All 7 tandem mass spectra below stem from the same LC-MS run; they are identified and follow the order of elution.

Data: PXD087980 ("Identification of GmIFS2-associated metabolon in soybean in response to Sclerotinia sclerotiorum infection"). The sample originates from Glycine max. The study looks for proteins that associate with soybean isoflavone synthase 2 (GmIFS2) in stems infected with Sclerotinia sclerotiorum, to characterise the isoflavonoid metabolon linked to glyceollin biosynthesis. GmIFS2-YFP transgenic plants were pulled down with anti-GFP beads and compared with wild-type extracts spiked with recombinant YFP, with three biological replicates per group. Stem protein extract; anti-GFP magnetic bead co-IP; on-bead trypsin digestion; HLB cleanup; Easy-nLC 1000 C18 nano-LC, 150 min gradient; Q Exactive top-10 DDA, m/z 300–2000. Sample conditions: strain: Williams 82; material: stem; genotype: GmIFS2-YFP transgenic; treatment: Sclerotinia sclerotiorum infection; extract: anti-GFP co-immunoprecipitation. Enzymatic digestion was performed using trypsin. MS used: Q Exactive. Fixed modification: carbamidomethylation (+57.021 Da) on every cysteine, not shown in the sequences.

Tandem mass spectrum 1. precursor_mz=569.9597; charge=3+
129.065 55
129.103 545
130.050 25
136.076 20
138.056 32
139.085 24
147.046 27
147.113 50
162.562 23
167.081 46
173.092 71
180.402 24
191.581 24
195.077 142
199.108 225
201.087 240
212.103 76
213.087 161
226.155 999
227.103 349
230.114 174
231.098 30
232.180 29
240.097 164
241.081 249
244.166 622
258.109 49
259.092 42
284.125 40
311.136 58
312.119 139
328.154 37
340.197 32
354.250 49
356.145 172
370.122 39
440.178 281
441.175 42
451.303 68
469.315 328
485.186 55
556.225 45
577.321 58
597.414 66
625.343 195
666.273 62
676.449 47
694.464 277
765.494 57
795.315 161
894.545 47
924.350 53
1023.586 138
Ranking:
  QEAEPEEEAPKPKPK via the M+1 peak 99%
Modifications: none | Share of listed intensity explained: 86% | Observed mass: 1706.857 Da (M+1 peak)
Annotated peaks:
129.065 55 unknown
129.103 545 y1-H2O+
130.050 25 unknown
136.076 20 unknown
138.056 32 unknown
139.085 24 unknown
147.046 27 unknown
147.113 50 y1+
162.562 23 unknown
167.081 46 unknown
173.092 71 int(EA-CO)
180.402 24 unknown
191.581 24 unknown
195.077 142 unknown
199.108 225 int(EP-CO)
201.087 240 int(EA)
212.103 76 unknown
213.087 161 unknown
226.155 999 y2-H2O+
227.103 349 int(EP)
230.114 174 a2+
231.098 30 int(EE-CO)
232.180 29 unknown
240.097 164 b2-H2O+
241.081 249 b2-NH3+
244.166 622 y2+
258.109 49 b2+
259.092 42 int(EE)
284.125 40 unknown
311.136 58 b3-H2O+
312.119 139 b3-NH3+
328.154 37 unknown
340.197 32 unknown
354.250 49 y3-H2O+
356.145 172 int(EPE)
370.122 39 unknown
440.178 281 b4-H2O+
441.175 42 unknown
451.303 68 y4-H2O+
469.315 328 y4+
485.186 55 int(EPEE)
556.225 45 int(PEEEA)
577.321 58 unknown
597.414 66 y5+
625.343 195 y11++
666.273 62 b6-H2O+
676.449 47 unknown
694.464 277 y6+
765.494 57 y7+
795.315 161 b7-H2O+
894.545 47 y8+
924.350 53 b8-H2O+
1023.586 138 y9+

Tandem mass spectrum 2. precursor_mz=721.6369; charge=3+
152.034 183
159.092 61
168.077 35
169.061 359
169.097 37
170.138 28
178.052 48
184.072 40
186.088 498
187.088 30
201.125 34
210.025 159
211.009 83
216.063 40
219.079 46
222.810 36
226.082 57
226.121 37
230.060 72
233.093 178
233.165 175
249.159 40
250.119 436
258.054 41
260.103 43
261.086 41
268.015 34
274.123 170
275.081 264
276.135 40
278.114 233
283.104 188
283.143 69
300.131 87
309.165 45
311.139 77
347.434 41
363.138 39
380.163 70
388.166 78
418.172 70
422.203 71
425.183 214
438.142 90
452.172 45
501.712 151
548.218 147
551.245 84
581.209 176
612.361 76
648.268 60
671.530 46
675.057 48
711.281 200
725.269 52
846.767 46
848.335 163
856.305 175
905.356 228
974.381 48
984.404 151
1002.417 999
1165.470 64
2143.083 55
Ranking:
  GQNYFICNYPGHCESGMK via the M+1 peak 99%
Modifications: only the fixed ones | Share of listed intensity explained: 66% | Observed mass: 2161.889 Da (M+1 peak)
Annotated peaks:
152.034 183 unknown
159.092 61 unknown
168.077 35 b2-H2O+
169.061 359 b2-NH3+
169.097 37 unknown
170.138 28 unknown
178.052 48 unknown
184.072 40 unknown
186.088 498 b2+
187.088 30 unknown
201.125 34 unknown
210.025 159 unknown
211.009 83 unknown
216.063 40 unknown
219.079 46 unknown
222.810 36 unknown
226.082 57 unknown
226.121 37 unknown
230.060 72 unknown
233.093 178 unknown
233.165 175 unknown
249.159 40 unknown
250.119 436 int(NY-CO)
258.054 41 unknown
260.103 43 unknown
261.086 41 unknown
268.015 34 unknown
274.123 170 int(IC)
275.081 264 int(CN)
276.135 40 unknown
278.114 233 int(NY)
283.104 188 b3-NH3+
283.143 69 int(YF-CO)
300.131 87 b3+
309.165 45 unknown
311.139 77 int(YF)
347.434 41 unknown
363.138 39 unknown
380.163 70 unknown
388.166 78 int(ICN)
418.172 70 unknown
422.203 71 y4+
425.183 214 int(NYF)
438.142 90 int(CNY)
452.172 45 int(PGHC)
501.712 151 y9++
548.218 147 unknown
551.245 84 y5+
581.209 176 int(PGHCE)
612.361 76 unknown
648.268 60 unknown
671.530 46 unknown
675.057 48 unknown
711.281 200 y6+
725.269 52 unknown
846.767 46 unknown
848.335 163 y7+
856.305 175 unknown
905.356 228 y8+
974.381 48 unknown
984.404 151 y9-H2O+
1002.417 999 y9+
1165.470 64 y10+
2143.083 55 unknown

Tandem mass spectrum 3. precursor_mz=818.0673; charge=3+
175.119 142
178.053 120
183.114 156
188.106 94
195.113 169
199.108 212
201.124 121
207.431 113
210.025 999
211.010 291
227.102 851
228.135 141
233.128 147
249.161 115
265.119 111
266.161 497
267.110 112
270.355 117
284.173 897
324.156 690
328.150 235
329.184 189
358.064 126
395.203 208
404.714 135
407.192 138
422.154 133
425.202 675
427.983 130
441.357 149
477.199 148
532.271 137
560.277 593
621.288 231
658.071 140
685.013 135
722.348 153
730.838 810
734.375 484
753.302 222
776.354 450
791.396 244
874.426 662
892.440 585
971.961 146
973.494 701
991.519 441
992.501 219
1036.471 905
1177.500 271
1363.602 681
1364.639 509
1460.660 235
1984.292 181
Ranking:
  KAEEYLGTVPPETPYSEFEHK via the M+1 peak 99%
Modifications: none | Share of listed intensity explained: 70% | Observed mass: 2451.180 Da (M+1 peak)
Annotated peaks:
175.119 142 unknown
178.053 120 unknown
183.114 156 b2-NH3+
188.106 94 unknown
195.113 169 int(PP)
199.108 212 int(TP)
201.124 121 int(TV)
207.431 113 unknown
210.025 999 unknown
211.010 291 unknown
227.102 851 int(PE)
228.135 141 unknown
233.128 147 unknown
249.161 115 unknown
265.119 111 unknown
266.161 497 y2-H2O+
267.110 112 int(EH)
270.355 117 unknown
284.173 897 y2+
324.156 690 int(PPE)
328.150 235 int(PET)
329.184 189 b3+
358.064 126 unknown
395.203 208 y3-H2O+
404.714 135 unknown
407.192 138 unknown
422.154 133 int(EEY)
425.202 675 int(PPET)
427.983 130 unknown
441.357 149 unknown
477.199 148 int(PYSE)
532.271 137 unknown
560.277 593 y4+
621.288 231 b5+
658.071 140 unknown
685.013 135 unknown
722.348 153 unknown
730.838 810 y12++
734.375 484 b6+
753.302 222 unknown
776.354 450 y6+
791.396 244 b7+
874.426 662 b8-H2O+
892.440 585 b8+
971.961 146 unknown
973.494 701 b9-H2O+
991.519 441 b9+
992.501 219 unknown
1036.471 905 y8+
1177.500 271 unknown
1363.602 681 y11+
1364.639 509 unknown
1460.660 235 y12+
1984.292 181 unknown

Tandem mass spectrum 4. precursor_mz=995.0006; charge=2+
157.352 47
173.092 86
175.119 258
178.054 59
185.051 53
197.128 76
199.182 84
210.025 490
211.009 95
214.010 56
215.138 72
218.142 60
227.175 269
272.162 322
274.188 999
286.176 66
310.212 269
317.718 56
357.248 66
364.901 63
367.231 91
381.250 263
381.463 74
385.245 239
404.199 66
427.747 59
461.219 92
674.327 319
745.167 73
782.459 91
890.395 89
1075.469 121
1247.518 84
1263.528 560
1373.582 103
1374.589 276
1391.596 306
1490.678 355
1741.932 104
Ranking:
  ILTAVVQGMNASEGNNDVR via the M+1 peak 99%
Modifications: none | Share of listed intensity explained: 74% | Observed mass: 1987.987 Da (M+1 peak)
Annotated peaks:
157.352 47 unknown
173.092 86 int(TA)
175.119 258 y1+
178.054 59 unknown
185.051 53 unknown
197.128 76 int(LT-H2O)
199.182 84 a2+
210.025 490 unknown
211.009 95 unknown
214.010 56 unknown
215.138 72 int(LT)
218.142 60 unknown
227.175 269 b2+
272.162 322 int(TAV)
274.188 999 y2+
286.176 66 int(LTA)
310.212 269 b3-H2O+
317.718 56 unknown
357.248 66 unknown
364.901 63 unknown
367.231 91 unknown
381.250 263 b4-H2O+
381.463 74 unknown
385.245 239 int(LTAV)
404.199 66 unknown
427.747 59 unknown
461.219 92 unknown
674.327 319 y6+
745.167 73 unknown
782.459 91 unknown
890.395 89 y8+
1075.469 121 y10+
1247.518 84 unknown
1263.528 560 y12+
1373.582 103 y13-H2O+
1374.589 276 y13-H2O+ iso1
1391.596 306 y13+
1490.678 355 y14+
1741.932 104 unknown

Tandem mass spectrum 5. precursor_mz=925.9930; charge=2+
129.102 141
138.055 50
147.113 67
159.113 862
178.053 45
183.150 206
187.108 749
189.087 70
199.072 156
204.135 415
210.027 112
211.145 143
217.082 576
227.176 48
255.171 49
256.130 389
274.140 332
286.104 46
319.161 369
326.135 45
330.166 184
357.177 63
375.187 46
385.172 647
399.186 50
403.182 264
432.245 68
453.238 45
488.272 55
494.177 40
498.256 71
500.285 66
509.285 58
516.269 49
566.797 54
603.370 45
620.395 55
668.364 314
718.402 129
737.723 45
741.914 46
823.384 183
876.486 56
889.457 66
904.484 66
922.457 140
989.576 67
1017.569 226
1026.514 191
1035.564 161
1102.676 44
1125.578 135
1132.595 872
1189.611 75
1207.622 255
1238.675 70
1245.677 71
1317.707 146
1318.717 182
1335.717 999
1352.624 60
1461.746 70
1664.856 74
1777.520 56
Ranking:
  SVSELPIVHRDWLN(deam)GK 99%
Modifications: deamidation on N14 | Share of listed intensity explained: 71% | Observed mass: 1849.971 Da
Annotated peaks:
129.102 141 y1-H2O+
138.055 50 unknown
147.113 67 y1+
159.113 862 a2+
178.053 45 unknown
183.150 206 int(LP-CO)
187.108 749 b2+
189.087 70 int(SE-CO)
199.072 156 int(SE-H2O)
204.135 415 y2+
210.027 112 unknown
211.145 143 int(LP)
217.082 576 int(SE)
227.176 48 unknown
255.171 49 unknown
256.130 389 b3-H2O+
274.140 332 b3+
286.104 46 unknown
319.161 369 y3+
326.135 45 unknown
330.166 184 int(SEL)
357.177 63 unknown
375.187 46 a4+
385.172 647 b4-H2O+
399.186 50 unknown
403.182 264 b4+
432.245 68 y4+
453.238 45 unknown
488.272 55 a5+
494.177 40 unknown
498.256 71 b5-H2O+
500.285 66 unknown
509.285 58 unknown
516.269 49 b5+
566.797 54 unknown
603.370 45 int(PIVHR)
620.395 55 unknown
668.364 314 y11++
718.402 129 int(PIVHRD)
737.723 45 unknown
741.914 46 unknown
823.384 183 unknown
876.486 56 unknown
889.457 66 y7+
904.484 66 unknown
922.457 140 unknown
989.576 67 unknown
1017.569 226 unknown
1026.514 191 y8+
1035.564 161 unknown
1102.676 44 unknown
1125.578 135 y9+
1132.595 872 unknown
1189.611 75 unknown
1207.622 255 unknown
1238.675 70 y10+
1245.677 71 unknown
1317.707 146 y11-H2O+
1318.717 182 y11-H2O+ iso1
1335.717 999 y11+
1352.624 60 unknown
1461.746 70 unknown
1664.856 74 unknown
1777.520 56 unknown

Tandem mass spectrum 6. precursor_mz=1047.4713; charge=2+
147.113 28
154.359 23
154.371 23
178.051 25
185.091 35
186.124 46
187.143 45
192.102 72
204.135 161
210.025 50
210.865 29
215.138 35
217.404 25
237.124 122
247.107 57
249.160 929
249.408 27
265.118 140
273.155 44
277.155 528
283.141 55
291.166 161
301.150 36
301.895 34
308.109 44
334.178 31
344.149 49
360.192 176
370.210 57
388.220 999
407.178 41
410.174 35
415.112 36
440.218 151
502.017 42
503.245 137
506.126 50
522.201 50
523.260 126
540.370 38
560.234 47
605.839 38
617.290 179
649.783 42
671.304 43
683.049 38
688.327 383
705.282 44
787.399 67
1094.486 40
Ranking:
  YIYTIDDDCFVANDPSGK via the M+1 peak 99%
Modifications: only the fixed ones | Share of listed intensity explained: 81% | Observed mass: 2092.928 Da (M+1 peak)
Annotated peaks:
147.113 28 y1+
154.359 23 unknown
154.371 23 unknown
178.051 25 unknown
185.091 35 int(PS)
186.124 46 y2-H2O+
187.143 45 int(TI-CO)
192.102 72 unknown
204.135 161 y2+
210.025 50 unknown
210.865 29 unknown
215.138 35 int(TI)
217.404 25 unknown
237.124 122 int(YT-CO)
247.107 57 int(YT-H2O)
249.160 929 a2+
249.408 27 unknown
265.118 140 int(YT)
273.155 44 y3-H2O+
277.155 528 b2+
283.141 55 unknown
291.166 161 y3+
301.150 36 unknown
301.895 34 unknown
308.109 44 int(CF)
334.178 31 unknown
344.149 49 unknown
360.192 176 unknown
370.210 57 y4-H2O+
388.220 999 y4+
407.178 41 int(CFV)
410.174 35 unknown
415.112 36 unknown
440.218 151 b3+
502.017 42 unknown
503.245 137 y5+
506.126 50 unknown
522.201 50 int(DCFV)
523.260 126 b4-H2O+
540.370 38 unknown
560.234 47 unknown
605.839 38 unknown
617.290 179 y6+
649.783 42 unknown
671.304 43 y7-NH3+
683.049 38 unknown
688.327 383 y7+
705.282 44 unknown
787.399 67 y8+
1094.486 40 y10+

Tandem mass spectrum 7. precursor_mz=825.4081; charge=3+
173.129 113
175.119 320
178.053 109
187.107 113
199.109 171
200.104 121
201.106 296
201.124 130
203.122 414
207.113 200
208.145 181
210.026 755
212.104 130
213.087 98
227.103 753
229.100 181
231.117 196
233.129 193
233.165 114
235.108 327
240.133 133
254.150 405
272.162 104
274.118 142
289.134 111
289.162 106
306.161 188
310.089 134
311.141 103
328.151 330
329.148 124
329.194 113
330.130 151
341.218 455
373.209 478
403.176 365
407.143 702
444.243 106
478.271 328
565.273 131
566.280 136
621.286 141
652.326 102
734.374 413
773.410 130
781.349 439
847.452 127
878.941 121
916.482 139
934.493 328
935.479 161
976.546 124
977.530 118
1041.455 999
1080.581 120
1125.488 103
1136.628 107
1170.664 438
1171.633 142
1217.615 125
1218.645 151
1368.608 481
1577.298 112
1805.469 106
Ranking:
  KAEEYLISVAPETPYSEFENR via the M+2 peak 99%
Modifications: none | Share of listed intensity explained: 29% | Observed mass: 2473.202 Da (M+2 peak)
Annotated peaks:
173.129 113 unknown
175.119 320 y1+
178.053 109 unknown
187.107 113 unknown
199.109 171 unknown
200.104 121 unknown
201.106 296 unknown
201.124 130 unknown
203.122 414 unknown
207.113 200 unknown
208.145 181 unknown
210.026 755 unknown
212.104 130 unknown
213.087 98 unknown
227.103 753 unknown
229.100 181 unknown
231.117 196 unknown
233.129 193 unknown
233.165 114 unknown
235.108 327 unknown
240.133 133 unknown
254.150 405 unknown
272.162 104 unknown
274.118 142 unknown
289.134 111 unknown
289.162 106 y2+
306.161 188 unknown
310.089 134 unknown
311.141 103 unknown
328.151 330 int(PET)
329.148 124 unknown
329.194 113 unknown
330.130 151 int(AEE)
341.218 455 unknown
373.209 478 unknown
403.176 365 unknown
407.143 702 unknown
444.243 106 unknown
478.271 328 unknown
565.273 131 y4+
566.280 136 y4+ iso1
621.286 141 b5+
652.326 102 unknown
734.374 413 b6+
773.410 130 unknown
781.349 439 y6+
847.452 127 b7+
878.941 121 unknown
916.482 139 b8-H2O+
934.493 328 b8+
935.479 161 unknown
976.546 124 unknown
977.530 118 unknown
1041.455 999 y8+
1080.581 120 unknown
1125.488 103 y9-NH3+
1136.628 107 unknown
1170.664 438 unknown
1171.633 142 unknown
1217.615 125 unknown
1218.645 151 unknown
1368.608 481 y11+
1577.298 112 unknown
1805.469 106 unknown